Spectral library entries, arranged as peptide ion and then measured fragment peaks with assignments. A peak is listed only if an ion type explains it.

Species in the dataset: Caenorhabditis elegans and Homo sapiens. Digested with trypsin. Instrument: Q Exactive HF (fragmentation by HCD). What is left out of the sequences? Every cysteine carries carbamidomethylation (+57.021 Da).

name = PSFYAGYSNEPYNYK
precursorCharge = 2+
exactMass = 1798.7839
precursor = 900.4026
m/e  Relative  annotation
129.10  20  y_1-H2O
130.09  15  y_1-NH3
136.08  49  imm. Y
147.11  25  y_1
157.10  34  a_2
167.08  49  b_2-H2O
185.09  70  b_2
207.11  14  SF-CO internal
235.11  15  SF internal
261.12  9  PY internal
283.14  21  FY-CO internal
310.18  16  y_2
311.14  15  FY internal
314.15  72  b_3-H2O
332.16  59  b_3
375.16  30  PYN internal
407.19  13  y_3-NH3
424.22  26  y_3
467.23  33  a_4
495.22  17  b_4
667.31  18  y_5-NH3
684.34  100  y_5
795.36  8  y_6-H2O
813.37  9  y_6
927.42  8  y_7
1014.46  23  y_8
1177.52  13  y_9
1216.53  8  y_10-H2O
1234.54  42  y_10
1305.57  36  y_11
1468.64  18  y_12
Certainty: 0.99

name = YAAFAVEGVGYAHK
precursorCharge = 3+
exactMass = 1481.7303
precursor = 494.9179
m/e  Relative  annotation
110.07  23  imm. H
120.08  47  imm. F
129.10  26  y_1-H2O
130.09  14  y_1-NH3
136.08  100  imm. Y
147.11  27  y_1
207.11  36  a_2
235.11  23  b_2
266.16  10  y_2-H2O
284.17  21  y_2
290.15  21  AAF internal
306.14  9  b_3
575.29  21  y_5
731.37  13  y_7
860.42  11  y_8
Certainty: 0.99

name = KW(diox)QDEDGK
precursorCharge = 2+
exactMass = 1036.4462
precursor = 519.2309
m/e  Relative  annotation
84.04  3  imm. E-H2O
84.08  100  imm. K-NH3
101.07  3  imm. Q
101.11  9  a_1
102.06  5  imm. E
129.10  69  y_1-H2O
130.09  15  y_1-NH3
147.11  23  y_1
186.12  9  y_2-H2O
187.11  4  y_2-NH3
204.13  50  y_2
319.16  13  y_3
430.20  6  y_4-H2O
448.20  8  y_4
563.23  10  y_5
673.28  3  y_6-H2O
674.27  10  y_6-NH3
691.29  7  y_6
892.33  4  y_7-NH3
909.36  5  y_7
Certainty: 0.90

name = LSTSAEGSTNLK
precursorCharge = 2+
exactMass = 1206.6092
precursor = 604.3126
m/e  Relative  annotation
84.05  14  imm. E-H2O
84.08  36  imm. K-NH3
86.10  100  imm. L/I
102.06  18  imm. E
129.10  64  y_1-H2O
130.09  28  y_1-NH3
147.11  59  y_1
159.08  16  SA internal
161.09  16  ST-CO internal
171.08  29  ST-H2O internal
173.13  47  a_2
183.11  15  b_2-H2O
189.09  22  ST internal
201.12  36  b_2
260.20  13  y_2
284.16  22  b_3-H2O
619.34  41  y_6
748.39  33  y_7
819.42  35  y_8
906.46  32  y_9
1007.51  18  y_10
1094.53  16  y_11
Certainty: 0.99